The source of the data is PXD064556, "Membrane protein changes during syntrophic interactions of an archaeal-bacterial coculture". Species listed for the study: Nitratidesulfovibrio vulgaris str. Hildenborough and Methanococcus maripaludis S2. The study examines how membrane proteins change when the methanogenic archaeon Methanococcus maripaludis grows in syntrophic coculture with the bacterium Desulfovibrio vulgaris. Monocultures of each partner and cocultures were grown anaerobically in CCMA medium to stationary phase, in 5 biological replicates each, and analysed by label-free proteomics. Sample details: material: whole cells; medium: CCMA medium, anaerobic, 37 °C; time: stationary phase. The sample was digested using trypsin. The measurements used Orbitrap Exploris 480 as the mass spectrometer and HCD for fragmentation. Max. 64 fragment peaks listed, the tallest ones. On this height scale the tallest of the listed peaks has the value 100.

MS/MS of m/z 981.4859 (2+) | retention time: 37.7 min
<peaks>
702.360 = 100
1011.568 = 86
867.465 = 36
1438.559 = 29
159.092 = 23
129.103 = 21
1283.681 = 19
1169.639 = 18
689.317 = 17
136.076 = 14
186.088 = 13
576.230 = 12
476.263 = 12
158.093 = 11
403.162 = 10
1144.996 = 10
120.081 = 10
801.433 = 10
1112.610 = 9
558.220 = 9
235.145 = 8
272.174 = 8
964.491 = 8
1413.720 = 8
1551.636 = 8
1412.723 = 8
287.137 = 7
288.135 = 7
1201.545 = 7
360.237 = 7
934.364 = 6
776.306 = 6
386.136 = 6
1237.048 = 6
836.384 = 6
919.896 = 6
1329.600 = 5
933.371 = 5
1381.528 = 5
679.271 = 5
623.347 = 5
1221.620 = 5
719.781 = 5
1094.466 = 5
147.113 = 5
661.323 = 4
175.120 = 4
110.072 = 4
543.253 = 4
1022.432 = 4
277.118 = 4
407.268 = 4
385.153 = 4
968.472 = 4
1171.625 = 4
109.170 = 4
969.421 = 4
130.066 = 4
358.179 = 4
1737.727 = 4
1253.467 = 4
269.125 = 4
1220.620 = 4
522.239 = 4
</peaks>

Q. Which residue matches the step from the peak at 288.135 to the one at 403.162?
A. The residue mass of aspartate (D) is 115.027, which matches the gap of 115.027.

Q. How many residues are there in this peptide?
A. 17 amino acid residues.

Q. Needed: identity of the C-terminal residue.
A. It is arginine (R).

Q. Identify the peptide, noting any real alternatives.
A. WTDFENGTPLVPEGFPR [highly likely]

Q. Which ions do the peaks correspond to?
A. y1 = 175.120; y2 = 272.174; y4 = 476.263; y6 = 702.360; y7 = 801.433; y9 = 1011.568; y10 = 1112.610; y11 = 1169.639; y12 = 1283.681; y13 = 1412.723; b2 = 288.135; b3 = 403.162; b5 = 679.271; y1-NH3 = 158.093; b3-H2O = 385.153; b8-H2O = 933.371; b8-NH3 = 934.364; int. FE = 277.118; int. PLVP = 407.268; F immonium = 120.081; W immonium = 159.092; y13 iso1 = 1413.720